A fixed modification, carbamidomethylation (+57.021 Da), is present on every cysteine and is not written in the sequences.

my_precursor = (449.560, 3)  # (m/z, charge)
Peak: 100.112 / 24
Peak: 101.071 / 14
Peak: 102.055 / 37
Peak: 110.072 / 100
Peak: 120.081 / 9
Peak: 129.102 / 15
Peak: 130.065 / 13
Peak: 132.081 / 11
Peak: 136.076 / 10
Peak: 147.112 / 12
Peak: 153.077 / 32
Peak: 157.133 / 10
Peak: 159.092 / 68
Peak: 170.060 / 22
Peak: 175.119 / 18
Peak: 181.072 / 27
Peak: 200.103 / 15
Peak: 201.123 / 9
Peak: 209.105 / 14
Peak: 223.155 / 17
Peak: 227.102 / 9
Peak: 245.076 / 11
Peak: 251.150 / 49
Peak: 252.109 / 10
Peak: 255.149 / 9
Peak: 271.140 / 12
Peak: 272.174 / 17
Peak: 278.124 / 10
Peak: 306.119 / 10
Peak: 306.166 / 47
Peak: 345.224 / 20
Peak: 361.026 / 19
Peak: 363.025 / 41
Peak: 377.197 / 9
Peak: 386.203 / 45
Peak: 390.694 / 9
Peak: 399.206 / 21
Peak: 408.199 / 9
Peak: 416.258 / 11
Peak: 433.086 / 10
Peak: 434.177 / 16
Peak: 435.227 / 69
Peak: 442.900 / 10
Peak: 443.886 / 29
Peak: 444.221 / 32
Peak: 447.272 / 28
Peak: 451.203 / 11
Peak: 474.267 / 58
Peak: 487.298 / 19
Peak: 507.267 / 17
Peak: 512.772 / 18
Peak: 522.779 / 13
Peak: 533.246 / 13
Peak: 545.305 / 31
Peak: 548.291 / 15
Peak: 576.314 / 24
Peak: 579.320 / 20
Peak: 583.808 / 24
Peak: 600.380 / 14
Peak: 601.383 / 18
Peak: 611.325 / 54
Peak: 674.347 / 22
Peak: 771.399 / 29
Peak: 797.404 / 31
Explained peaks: immonium H 110.07 | immonium W 159.09 | y4+ 474.27 | y5+ 611.33 | y5++ 306.17 | immonium E 102.06 | a1+ 153.08 | prec-NH3+++ isotope 444.22 | y6+ 797.40 | prec-NH3+++ 443.89 | b1+ 181.07 | y11++ 583.81 | y6++ 399.21 | y3+ 345.22 | y1+ 175.12 | y9++ 512.77 | AAG internal 200.10 | y10++ 548.29 | AAGA internal 271.14 | b5+ 451.20 | b2+ 252.11 | y6-NH3++ 390.69
Proposed peptides:
  (+43.01)-HAAGAVWHEVAR, probability 90%
Modifications: carbamylation on the N-terminus
Monoisotopic mass: 1345.6640 Da
Explained intensity: 47%
Backbone bonds with an ion: 9 of 11
Species: Homo sapiens
Order taken from the database: G4-A5, V10-A11

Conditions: Material from Homo sapiens was analysed. Sample details: strain: U2OS; extract: His10-SUMO-2 conjugate purification (denaturing). Digestion of the proteins employed trypsin. Note that fragmentation was by HCD.